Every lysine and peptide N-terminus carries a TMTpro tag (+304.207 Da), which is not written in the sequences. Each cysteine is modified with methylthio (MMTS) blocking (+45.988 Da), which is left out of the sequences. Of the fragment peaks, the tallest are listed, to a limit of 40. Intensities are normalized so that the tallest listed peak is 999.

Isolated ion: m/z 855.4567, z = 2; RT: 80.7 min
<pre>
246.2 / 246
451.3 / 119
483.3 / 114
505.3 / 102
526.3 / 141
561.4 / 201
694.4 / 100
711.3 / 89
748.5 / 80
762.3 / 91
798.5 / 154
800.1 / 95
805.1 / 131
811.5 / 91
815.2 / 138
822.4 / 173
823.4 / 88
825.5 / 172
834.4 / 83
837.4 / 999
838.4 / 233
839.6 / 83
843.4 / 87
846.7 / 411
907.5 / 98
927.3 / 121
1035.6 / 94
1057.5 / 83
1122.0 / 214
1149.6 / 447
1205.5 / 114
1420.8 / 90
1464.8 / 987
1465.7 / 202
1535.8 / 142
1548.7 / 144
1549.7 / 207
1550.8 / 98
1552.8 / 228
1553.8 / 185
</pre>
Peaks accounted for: nothing assigned
Suggested sequence: none found
Measured neutral mass: 1708.899 Da

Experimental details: Organism(s): Homo sapiens. Experimental condition: strain: neuroblastoma cell line expressing inducible ALK-BirA*; material: cells; extract: streptavidin pull-down of biotinylated proteins. Digestion enzyme: trypsin. Fragmentation by CID; spectra measured on Orbitrap Fusion Lumos. Fragments were measured at unit resolution, so match them within 0.5 m/z.